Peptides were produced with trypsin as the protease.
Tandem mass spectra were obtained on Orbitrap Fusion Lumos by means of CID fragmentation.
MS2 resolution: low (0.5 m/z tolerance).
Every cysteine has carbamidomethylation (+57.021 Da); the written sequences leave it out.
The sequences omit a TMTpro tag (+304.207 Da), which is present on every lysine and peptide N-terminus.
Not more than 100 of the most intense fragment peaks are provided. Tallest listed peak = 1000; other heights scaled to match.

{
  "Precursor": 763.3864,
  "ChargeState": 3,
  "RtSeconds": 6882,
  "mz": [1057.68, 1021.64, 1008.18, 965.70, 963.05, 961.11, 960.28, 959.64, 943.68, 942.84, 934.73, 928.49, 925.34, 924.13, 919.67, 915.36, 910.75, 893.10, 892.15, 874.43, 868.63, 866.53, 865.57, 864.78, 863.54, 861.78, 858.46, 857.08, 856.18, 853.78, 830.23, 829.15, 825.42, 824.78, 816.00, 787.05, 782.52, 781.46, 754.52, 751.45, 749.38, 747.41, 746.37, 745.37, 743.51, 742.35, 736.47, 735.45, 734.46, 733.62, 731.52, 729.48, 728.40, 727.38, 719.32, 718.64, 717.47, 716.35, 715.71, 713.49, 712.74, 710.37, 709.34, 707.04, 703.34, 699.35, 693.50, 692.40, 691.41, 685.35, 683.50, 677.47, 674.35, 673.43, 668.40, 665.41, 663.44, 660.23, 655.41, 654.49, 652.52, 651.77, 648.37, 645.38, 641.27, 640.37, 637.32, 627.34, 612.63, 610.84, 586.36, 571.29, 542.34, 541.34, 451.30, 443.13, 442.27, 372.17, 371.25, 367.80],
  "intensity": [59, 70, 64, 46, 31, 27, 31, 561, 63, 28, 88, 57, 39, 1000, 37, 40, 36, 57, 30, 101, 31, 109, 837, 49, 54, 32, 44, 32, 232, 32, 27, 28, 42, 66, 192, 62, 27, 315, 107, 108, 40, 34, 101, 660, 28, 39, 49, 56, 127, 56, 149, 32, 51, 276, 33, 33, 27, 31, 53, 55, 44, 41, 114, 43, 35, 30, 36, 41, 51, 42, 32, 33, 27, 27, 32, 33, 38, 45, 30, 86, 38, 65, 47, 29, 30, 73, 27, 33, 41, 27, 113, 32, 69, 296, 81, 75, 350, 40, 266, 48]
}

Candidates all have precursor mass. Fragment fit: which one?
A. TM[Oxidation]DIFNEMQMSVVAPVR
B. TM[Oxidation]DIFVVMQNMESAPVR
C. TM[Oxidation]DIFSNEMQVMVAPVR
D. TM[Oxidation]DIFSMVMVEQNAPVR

A, namely TM[Oxidation]DIFNEMQMSVVAPVR.

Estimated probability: 0.95
Peak identities: y3 371.25, y3 isotope 372.17, y4 442.27, y4 isotope 443.13, y5 541.34, y5 isotope 542.34, b7(2+) 586.36, b3 668.40, y7-H2O 709.34, y7 727.38, y7 isotope 728.40, y13-H2O(2+) 745.37, y13(2+) 754.52, b10(2+) or b4 781.46, b11-H2O(2+) 816.00, y8 858.46, b12-H2O(2+) 865.57, b12(2+) 874.43, b13(2+) 924.13, b5 928.49, b14(2+) 959.64